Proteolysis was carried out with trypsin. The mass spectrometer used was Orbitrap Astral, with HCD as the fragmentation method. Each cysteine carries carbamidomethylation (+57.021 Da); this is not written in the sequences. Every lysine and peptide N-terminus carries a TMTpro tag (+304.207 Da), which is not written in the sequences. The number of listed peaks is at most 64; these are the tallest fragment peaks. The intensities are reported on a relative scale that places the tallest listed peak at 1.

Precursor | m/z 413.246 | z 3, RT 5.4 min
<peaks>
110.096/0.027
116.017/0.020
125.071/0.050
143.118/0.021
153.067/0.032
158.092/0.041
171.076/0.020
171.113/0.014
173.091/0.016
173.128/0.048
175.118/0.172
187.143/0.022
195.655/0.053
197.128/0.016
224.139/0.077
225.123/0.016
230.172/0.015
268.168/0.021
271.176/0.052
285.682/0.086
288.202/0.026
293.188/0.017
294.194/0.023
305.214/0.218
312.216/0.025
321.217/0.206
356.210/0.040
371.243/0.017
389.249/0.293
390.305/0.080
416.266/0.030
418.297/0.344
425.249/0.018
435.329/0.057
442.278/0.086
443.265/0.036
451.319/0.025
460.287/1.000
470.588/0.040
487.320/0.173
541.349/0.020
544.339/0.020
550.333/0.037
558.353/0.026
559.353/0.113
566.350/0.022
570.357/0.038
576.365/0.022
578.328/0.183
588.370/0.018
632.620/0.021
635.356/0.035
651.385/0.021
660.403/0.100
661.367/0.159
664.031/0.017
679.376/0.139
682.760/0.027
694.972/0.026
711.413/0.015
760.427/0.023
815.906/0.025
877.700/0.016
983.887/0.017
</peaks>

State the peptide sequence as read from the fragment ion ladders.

The precursor ion (m/z 413.246, charge 3+) has a neutral mass of 1236.716 Da.

Here is the y series, read from the C-terminus and starting from water plus a proton (19.018):
y1 175.118: +156.100 = R
y2 288.202: +113.084 = L/I
y3 389.249: +101.047 = T
y4 460.287: +71.038 = A
y5 559.353: +99.066 = V
y6 660.403: +101.050 = T
Spacing between the final y ion and MH+: 577.32 = a gap that fits C(+57.02) + L/I, or S + W, after taking off the terminal +304.21 (order open)

b series, reading in from the N-terminus, initial value a proton (1.007):
b1 418.297: +417.290 = L/I with the terminal +304.21
b2 578.328: +160.031 = C(+57.02)
b3 679.376: +101.048 = T

The peptide LCTVATLR is the match, with a theoretical mass of 1236.718 Da. Telling L from I takes more than these masses.

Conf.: 0.99
Annotated peaks: 175.118 y1; 288.202 y2; 389.249 y3; 460.287 y4; 559.353 y5; 660.403 y6; 418.297 b1; 578.328 b2; 679.376 b3; 158.092 y1-NH3; 271.176 y2-NH3; 371.243 y3-H2O; 442.278 y4-H2O; 443.265 y4-NH3; 541.349 y5-H2O; 661.367 b3-H2O; 760.427 b4-H2O; 390.305 a1; 550.333 a2; 651.385 a3; 143.118 internal VA-CO; 171.113 internal VA; 173.091 internal AT; 305.214 whole tag